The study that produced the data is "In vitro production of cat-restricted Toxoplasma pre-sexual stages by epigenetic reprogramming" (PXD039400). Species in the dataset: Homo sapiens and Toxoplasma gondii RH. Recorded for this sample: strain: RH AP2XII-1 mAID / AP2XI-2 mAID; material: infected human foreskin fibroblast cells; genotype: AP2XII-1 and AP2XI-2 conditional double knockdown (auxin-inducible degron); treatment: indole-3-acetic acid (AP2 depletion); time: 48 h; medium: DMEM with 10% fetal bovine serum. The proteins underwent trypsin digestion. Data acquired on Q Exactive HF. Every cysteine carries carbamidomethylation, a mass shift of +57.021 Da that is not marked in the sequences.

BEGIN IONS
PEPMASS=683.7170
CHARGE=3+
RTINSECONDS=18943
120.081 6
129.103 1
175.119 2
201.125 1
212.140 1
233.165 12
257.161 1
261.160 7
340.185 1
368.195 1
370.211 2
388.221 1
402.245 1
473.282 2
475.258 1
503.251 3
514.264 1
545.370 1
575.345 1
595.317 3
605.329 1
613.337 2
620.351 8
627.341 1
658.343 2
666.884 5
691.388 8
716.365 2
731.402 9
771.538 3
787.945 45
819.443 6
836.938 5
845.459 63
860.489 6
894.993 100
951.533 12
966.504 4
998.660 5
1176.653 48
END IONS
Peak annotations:
120.081	immonium F
175.119	y1
233.165	a2
257.161	y2-17
261.160	b2
402.245	y3
473.282	y4
475.258	b4
514.264	int DIER
620.351	y5
666.884	y11^2
691.388	y6
731.402	y12^2
787.945	y13^2
819.443	y7
836.938	y14-17^2
845.459	y14^2
894.993	y15^2
951.533	y16^2
1176.653	y10
Candidate peptides:
  FLVDIERPLFQAFAQVR	99%
Modifications: none | Theoretical neutral mass: 2048.1207 Da | Error: +4.1 ppm | Explained intensity: 88% | Cleavages seen: 13 of 16 | Protein: Pyrophosphate--fructose 6-phosphate 1-phosphotransferase (BN1205_067980, B9Q857) | Taxon: Toxoplasma gondii | Stretches of unproven order: P8-F10, Q15-V16